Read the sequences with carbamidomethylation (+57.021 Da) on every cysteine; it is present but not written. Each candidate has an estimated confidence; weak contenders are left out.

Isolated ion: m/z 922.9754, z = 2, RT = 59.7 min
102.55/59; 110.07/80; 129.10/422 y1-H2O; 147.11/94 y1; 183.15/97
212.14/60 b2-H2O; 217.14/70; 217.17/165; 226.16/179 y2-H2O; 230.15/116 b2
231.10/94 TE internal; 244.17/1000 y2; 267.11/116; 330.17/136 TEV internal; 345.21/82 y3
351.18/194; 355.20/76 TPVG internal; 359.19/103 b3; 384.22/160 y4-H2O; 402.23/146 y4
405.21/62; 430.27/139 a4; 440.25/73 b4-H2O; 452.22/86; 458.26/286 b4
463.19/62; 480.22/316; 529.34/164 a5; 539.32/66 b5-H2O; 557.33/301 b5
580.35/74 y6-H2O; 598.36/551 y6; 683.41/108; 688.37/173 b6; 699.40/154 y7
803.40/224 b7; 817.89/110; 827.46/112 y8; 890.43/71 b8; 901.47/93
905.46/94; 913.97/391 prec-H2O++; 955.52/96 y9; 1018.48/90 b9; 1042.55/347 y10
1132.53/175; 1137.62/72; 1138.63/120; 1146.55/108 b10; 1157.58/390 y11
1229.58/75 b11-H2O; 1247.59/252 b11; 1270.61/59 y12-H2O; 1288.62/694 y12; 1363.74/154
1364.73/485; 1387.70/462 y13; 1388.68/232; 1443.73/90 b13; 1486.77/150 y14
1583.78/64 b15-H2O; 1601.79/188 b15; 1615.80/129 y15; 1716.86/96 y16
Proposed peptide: KTEVVMN(deam)SQQTPVGTPK, 99%
Modifications: deamidation on N7; Formula: C78H133N21O28S; Calculated monoisotopic mass: 1843.9350 Da; Protein match: Paralemmin-1 (PALM, O75781); Position in protein: 131-147; Taxon: Homo sapiens; Order taken from the database: P12-V13

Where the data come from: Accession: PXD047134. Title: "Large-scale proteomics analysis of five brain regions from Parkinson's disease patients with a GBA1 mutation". Sample: Homo sapiens. Sample details: material: brain tissue; clinical group: idiopathic Parkinson's disease. The protein sample was treated with trypsin for digestion. MS instrument: Q Exactive HF | fragmentation: HCD.